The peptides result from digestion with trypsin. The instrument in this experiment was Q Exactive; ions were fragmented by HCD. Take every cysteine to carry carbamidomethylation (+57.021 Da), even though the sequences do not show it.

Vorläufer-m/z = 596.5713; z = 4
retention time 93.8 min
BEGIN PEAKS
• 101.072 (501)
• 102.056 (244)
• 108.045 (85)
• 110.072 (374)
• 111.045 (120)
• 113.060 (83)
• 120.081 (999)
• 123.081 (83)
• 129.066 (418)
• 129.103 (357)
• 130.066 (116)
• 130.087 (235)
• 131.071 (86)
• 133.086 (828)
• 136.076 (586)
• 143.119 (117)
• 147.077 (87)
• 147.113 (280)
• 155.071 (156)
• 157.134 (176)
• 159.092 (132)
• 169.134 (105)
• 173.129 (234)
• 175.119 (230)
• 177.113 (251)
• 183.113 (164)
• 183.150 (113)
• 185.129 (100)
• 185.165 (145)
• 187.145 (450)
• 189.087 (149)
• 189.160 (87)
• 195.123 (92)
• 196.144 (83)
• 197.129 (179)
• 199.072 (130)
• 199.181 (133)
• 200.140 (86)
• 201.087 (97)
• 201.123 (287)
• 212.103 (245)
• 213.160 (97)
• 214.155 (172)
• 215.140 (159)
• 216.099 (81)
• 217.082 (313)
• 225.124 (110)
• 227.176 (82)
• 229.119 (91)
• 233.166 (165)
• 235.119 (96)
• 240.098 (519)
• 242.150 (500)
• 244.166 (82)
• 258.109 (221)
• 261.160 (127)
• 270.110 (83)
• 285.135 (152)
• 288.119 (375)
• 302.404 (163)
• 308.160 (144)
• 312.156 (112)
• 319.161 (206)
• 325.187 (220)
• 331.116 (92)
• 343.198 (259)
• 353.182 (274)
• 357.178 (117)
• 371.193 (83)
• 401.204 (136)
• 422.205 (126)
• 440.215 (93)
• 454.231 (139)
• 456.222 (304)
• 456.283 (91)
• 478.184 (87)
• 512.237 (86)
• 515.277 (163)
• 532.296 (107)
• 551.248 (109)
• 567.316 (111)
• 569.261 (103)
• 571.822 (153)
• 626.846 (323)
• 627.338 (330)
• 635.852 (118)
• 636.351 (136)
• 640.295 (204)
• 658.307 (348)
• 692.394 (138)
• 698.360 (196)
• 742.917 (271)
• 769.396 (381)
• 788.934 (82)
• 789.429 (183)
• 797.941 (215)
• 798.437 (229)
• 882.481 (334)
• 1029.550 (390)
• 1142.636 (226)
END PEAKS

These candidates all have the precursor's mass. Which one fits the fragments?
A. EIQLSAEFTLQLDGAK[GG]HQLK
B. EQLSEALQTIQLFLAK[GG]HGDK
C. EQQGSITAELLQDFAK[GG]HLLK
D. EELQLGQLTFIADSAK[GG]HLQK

The peptide is EQLSEALQTIQLFLAK[GG]HGDK (B).

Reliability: 0.99
Peak labels: 101.072 is immonium Q, 102.056 is a1, 110.072 is immonium H, 120.081 is immonium F, 129.103 is y1-18, 130.087 is y1-17, 147.113 is y1, 157.134 is AL-28 internal, 173.129 is LS-28 internal, 183.113 is LS-18 internal, 185.129 is AL internal, 187.145 is TI-28 internal, 189.087 is SE-28 internal, 197.129 is TI-18 internal, 199.072 is SE-18 internal, 201.087 is EA internal, 201.123 is LS internal, 214.155 is QL-28 internal, 215.140 is TI internal, 217.082 is SE internal, 233.166 is LF-28 internal, 240.098 is b2-18, 242.150 is QL internal, 258.109 is b2, 261.160 is LF internal, 270.110 is SEA-18 internal, 288.119 is SEA internal, 319.161 is y3, 343.198 is a3, 353.182 is b3-18, 371.193 is b3, 401.204 is LSEA internal, 440.215 is b4-18, 456.222 is y4, 456.283 is LQTI internal, 515.277 is y8^2+, 532.296 is y18^4+, 569.261 is b5-18, 571.822 is y9^2+, 626.846 is y10-18^2+, 627.338 is y10-17^2+, 635.852 is y10^2+, 636.351 is y10^2+ isotope, 640.295 is b6-18, 658.307 is b6, 692.394 is y11^2+, 698.360 is y5, 742.917 is y12^2+, 769.396 is y6, 797.941 is y13-18^2+, 798.437 is y13-17^2+, 882.481 is y7, 1029.550 is y8, 1142.636 is y9